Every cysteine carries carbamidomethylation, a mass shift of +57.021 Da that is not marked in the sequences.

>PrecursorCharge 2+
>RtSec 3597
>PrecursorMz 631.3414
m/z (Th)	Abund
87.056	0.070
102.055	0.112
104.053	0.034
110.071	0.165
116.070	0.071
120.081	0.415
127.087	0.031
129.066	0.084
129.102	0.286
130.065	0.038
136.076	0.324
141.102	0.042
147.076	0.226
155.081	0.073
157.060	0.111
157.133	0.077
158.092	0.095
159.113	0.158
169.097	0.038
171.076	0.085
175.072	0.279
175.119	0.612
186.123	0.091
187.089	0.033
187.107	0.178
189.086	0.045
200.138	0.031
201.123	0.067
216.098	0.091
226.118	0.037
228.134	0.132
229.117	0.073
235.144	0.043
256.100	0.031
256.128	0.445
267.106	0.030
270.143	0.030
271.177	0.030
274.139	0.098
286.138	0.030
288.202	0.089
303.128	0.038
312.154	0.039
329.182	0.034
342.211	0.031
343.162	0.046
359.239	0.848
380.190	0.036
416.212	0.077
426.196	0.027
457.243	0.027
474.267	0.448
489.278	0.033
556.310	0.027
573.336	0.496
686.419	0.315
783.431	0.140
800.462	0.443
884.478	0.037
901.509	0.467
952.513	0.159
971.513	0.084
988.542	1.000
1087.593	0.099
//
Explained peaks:
ion	m/z
Imm-N	87.056
a2	147.076
b2-18	157.060
y1-17	158.092
int(SV-28)	159.113
int(SV-18)	169.097
int(ST-18)	171.076
b2	175.072
y1	175.119
int(SV)	187.107
int(ST)	189.086
int(NL-28)	200.138
int(TN)	216.098
int(NL)	228.134
b3-18	256.128
y2-17	271.177
b3	274.139
int(VDA)	286.138
y2	288.202
int(STN)	303.128
int(TNL)	329.182
y3-17	342.211
b4-18	343.162
y3	359.239
int(STNL)	416.212
y4-17	457.243
y4	474.267
y5-17	556.310
y5	573.336
y6	686.419
y7-17	783.431
y7	800.462
y8-17	884.478
y8	901.509
y9-17	971.513
y9	988.542
Putative IDs:
1) SSVSTNLVDALR | 99%
Precursor mass error: +0.7 ppm | Backbone bonds with an ion: 10 of 11 | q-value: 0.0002 | Precursor neutral mass: 1260.668 Da | Residues whose order the peaks leave open: none

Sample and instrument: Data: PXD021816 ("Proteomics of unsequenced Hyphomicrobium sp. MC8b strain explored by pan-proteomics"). Taxonomy: Hyphomicrobium sp. MC8b. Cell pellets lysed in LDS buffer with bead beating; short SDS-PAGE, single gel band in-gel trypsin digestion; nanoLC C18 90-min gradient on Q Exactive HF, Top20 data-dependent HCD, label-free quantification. Recorded for this sample: strain: MC8b; material: cells; medium: mineral minimal medium; time: exponential phase; genome: PRJEB40967. Protease for the digest: trypsin. For these measurements the instrument was Q Exactive HF.